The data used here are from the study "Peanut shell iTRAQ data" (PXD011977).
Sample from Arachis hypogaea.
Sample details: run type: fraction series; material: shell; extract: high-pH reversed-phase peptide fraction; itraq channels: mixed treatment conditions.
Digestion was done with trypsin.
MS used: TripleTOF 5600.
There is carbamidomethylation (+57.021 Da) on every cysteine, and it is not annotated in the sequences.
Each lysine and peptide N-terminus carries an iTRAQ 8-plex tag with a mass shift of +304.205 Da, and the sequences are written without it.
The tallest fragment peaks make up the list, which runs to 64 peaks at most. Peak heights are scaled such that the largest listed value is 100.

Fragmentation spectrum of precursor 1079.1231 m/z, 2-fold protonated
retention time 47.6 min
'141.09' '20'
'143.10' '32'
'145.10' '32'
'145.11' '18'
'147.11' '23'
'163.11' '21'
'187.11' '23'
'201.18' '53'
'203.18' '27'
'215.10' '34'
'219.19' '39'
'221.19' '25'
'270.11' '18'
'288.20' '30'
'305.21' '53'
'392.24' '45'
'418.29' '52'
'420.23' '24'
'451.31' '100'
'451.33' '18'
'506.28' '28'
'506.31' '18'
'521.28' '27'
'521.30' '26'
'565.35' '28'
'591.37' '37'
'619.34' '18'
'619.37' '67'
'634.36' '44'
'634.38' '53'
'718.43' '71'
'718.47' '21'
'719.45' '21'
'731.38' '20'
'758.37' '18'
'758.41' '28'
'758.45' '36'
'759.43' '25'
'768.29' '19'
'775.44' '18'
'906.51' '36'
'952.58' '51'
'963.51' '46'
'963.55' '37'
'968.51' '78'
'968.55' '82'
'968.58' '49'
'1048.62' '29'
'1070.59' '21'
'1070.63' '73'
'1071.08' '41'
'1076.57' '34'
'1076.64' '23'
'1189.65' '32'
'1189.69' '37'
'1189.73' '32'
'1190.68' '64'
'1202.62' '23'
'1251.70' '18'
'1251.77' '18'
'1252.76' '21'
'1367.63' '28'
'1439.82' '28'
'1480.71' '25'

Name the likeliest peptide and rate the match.
SNLVGMGIIPLCFK
Est. probability: 99%

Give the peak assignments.
451.31 [y1] | 758.41 [y3] | 968.55 [y5] | 1439.82 [y10] | 392.24 [b1] | 506.28 [b2] | 619.37 [b3] | 718.43 [b4] | 775.44 [b5] | 906.51 [b6] | 963.51 [b7] | 1189.69 [b9] | 758.45 [b5-NH3] | 591.37 [a3] | 1070.59 [p-NH3²⁺] | 305.21 [whole tag]